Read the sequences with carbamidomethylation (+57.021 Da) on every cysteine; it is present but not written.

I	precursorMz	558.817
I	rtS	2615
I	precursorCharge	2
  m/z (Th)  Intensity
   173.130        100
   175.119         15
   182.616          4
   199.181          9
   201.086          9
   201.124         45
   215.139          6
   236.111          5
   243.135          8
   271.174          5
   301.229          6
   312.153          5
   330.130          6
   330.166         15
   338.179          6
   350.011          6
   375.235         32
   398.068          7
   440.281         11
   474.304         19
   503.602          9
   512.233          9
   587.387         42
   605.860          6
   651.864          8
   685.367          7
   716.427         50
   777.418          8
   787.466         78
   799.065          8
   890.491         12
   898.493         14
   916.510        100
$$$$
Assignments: 175.12 is y1 +R; 375.24 is y3 +SL; 474.30 is y4 +V; 587.39 is y5 +L; 716.43 is y6 +E; 787.47 is y7 +A; 916.51 is y8 +E; 201.12 is b2 +SL; 330.17 is b3 +E; 271.17 is y2-NH3; 898.49 is y8-H2O; 312.15 is b3-H2O; 512.23 is b5-H2O; 173.13 is a2; 201.09 is int EA; 215.14 is int LE-CO; 243.14 is int LE; 330.13 is int EAE
Putative peptide: SLEAELVSLR (0.99)
Modifications: none | Intensity explained: 83% | Measured neutral mass: 1115.619 Da

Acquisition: Organism: Arabidopsis thaliana. The protease used was trypsin.